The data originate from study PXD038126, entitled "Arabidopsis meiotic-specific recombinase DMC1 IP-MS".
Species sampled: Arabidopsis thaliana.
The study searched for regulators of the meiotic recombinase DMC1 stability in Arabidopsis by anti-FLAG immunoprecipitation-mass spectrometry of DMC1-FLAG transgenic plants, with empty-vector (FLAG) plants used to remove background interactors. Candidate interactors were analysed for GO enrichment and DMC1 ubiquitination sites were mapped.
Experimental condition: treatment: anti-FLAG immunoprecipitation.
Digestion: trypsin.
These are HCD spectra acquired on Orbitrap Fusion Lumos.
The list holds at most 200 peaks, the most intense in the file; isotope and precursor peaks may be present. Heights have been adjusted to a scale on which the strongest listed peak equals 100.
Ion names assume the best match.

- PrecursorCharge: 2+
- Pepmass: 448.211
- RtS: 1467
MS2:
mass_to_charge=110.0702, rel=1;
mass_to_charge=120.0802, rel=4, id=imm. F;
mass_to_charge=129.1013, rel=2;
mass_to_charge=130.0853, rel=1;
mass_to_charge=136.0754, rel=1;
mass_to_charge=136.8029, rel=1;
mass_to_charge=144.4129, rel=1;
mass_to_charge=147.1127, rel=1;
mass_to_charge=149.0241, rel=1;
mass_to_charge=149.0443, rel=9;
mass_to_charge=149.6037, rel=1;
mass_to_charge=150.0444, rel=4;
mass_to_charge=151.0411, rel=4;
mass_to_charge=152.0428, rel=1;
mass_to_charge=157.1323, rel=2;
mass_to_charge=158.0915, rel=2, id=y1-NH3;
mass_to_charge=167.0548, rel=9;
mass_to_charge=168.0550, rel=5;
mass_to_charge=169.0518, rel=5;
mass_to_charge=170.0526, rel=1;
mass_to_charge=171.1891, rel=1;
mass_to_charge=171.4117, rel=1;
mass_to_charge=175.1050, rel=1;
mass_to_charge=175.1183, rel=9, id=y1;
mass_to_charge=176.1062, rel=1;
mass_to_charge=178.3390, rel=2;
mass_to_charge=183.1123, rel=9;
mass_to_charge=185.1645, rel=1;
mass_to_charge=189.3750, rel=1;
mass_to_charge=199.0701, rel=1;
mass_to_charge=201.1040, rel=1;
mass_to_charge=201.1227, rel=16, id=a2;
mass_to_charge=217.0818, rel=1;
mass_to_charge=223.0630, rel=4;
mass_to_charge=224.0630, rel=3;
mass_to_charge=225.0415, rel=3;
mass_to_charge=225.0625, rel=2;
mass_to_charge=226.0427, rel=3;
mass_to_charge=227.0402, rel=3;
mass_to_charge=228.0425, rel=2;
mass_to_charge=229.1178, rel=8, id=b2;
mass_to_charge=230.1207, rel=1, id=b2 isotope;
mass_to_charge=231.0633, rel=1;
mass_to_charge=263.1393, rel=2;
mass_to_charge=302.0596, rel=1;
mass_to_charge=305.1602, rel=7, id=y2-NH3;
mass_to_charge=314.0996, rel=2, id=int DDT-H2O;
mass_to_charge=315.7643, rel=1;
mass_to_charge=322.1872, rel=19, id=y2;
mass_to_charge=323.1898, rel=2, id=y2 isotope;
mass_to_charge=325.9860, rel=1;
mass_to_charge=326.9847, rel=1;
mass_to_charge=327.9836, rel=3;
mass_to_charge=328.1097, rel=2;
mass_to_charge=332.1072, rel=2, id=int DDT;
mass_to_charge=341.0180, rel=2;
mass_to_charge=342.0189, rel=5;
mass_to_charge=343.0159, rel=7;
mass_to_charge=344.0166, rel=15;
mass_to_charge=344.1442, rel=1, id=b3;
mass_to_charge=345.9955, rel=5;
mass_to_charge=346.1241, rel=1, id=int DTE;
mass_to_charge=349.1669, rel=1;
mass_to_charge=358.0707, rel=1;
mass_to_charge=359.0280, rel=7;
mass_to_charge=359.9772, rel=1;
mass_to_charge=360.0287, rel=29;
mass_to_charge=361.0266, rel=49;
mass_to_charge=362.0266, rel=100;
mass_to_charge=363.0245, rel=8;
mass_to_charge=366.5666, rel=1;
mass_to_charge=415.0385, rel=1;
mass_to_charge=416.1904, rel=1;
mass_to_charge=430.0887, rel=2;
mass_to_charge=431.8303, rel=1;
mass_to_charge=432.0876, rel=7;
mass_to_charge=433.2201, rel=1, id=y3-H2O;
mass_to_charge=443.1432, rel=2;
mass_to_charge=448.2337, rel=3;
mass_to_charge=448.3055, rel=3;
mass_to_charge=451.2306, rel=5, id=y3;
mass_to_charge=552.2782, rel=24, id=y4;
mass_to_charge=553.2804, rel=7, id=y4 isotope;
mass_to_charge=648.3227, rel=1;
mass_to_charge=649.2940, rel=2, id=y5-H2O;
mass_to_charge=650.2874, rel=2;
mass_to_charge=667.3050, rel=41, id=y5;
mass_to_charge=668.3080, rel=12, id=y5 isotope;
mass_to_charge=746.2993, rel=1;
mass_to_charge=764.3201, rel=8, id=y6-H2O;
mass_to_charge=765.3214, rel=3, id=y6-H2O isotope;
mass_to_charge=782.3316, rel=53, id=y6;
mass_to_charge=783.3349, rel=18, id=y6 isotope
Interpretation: LDDTEFR
Estimated probability: 99%
PTMs: none
Formula: C38H58N10O15
Theoretical neutral mass: 894.4083 Da
Backbone bonds with an ion: 6 of 6
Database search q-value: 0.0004
Precursor neutral mass: 894.407 Da